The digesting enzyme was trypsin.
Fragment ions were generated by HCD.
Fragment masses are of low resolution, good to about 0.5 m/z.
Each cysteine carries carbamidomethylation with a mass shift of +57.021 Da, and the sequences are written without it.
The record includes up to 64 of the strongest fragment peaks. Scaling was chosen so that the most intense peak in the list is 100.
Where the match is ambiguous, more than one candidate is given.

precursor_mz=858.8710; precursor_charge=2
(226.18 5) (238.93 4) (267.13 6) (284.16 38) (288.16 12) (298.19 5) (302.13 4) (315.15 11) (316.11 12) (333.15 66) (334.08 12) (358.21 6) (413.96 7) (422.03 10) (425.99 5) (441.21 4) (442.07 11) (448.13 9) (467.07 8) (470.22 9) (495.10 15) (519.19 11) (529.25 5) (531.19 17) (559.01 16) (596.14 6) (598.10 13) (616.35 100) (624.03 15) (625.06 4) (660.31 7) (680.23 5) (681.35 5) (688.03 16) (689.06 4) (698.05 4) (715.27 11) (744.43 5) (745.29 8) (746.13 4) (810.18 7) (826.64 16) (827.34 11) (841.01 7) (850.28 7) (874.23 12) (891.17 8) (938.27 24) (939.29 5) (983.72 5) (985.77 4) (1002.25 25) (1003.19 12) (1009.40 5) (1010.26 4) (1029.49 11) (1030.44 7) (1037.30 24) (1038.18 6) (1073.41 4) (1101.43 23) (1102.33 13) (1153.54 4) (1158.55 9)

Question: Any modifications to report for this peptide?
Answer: Affirmative: cyclisation to pyroglutamate on the N-terminus and oxidation on M3.

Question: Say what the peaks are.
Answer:
315.15,y2-H2O
316.11,y2-NH3
333.15,y2
422.03,b3
448.13,y3
519.19,y4
531.19,a4
559.01,b4
616.35,y5
660.31,a5
688.03,b5
689.06,b5 isotope
715.27,y6
745.29,b6
746.13,b6 isotope
874.23,b7
1002.25,b8
1003.19,b8 isotope
1029.49,y9
1030.44,y9 isotope
1073.41,a9
1101.43,b9
1102.33,b9 isotope
1158.55,y10

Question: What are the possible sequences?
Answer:
- [Gln->pyro-Glu]-QYM[Oxidation]HEGEQVPADWK, probability 99%

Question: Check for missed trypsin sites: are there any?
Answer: It has none.

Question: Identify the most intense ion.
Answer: At m/z 616.35 the ion is y5, which denotes the last 5 residues (PADWK), charge 1+.

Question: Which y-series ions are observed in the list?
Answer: y2, y3, y4, y5, y6, y9 and y10.